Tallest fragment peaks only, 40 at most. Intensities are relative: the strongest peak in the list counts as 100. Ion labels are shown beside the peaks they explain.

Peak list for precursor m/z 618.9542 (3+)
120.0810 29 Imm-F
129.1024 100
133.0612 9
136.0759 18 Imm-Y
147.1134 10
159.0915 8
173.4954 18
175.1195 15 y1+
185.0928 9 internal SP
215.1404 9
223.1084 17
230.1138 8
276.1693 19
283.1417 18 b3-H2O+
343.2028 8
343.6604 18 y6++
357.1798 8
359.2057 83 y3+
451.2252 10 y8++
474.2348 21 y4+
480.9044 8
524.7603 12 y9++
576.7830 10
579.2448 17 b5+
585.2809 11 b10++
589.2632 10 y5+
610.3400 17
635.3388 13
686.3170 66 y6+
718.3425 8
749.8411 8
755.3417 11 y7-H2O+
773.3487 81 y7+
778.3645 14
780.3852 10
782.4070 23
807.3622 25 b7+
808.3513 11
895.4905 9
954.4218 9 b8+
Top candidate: (fo)-SGKYDLDFKSPDDPSR (favoured); alternatively S(fo)GKYDLDFKSPDDPSR (outside chance)
Taxon: Homo sapiens
Neutral mass: 1853.841 Da

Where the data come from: Sample organism: Homo sapiens. Conditions of this sample: material: immortalized podocytes, streptavidin pulldown; treatment: BioID bait Cdc42; genotype: wild type. Digestion protease: trypsin. Instrument: Orbitrap Fusion.